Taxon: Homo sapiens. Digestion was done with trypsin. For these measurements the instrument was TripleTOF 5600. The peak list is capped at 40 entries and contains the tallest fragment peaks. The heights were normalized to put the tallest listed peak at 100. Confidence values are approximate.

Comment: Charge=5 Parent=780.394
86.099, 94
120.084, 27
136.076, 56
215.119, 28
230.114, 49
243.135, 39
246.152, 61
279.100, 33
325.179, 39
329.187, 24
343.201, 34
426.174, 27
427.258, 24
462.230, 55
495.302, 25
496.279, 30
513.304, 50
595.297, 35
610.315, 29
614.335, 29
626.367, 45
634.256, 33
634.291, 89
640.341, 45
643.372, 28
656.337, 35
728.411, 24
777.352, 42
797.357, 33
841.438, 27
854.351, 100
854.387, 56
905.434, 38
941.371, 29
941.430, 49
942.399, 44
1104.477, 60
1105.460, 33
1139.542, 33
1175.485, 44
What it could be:
- ALTQVLSQANTGGVQSTLLLNNEGSLLAYSGYGDTDAR	low, 60%
- something unlisted	low, 40%
Marked peaks: imm L/I 86.099; imm Y 136.076; int. TQ 230.114; y2 246.152; int. LTQ 343.201; y4 462.230; b5-H2O 495.302; b5-NH3 496.279; b5 513.304; y6 634.291; y7 797.357; y8 854.351; y10 1104.477; y11 1175.485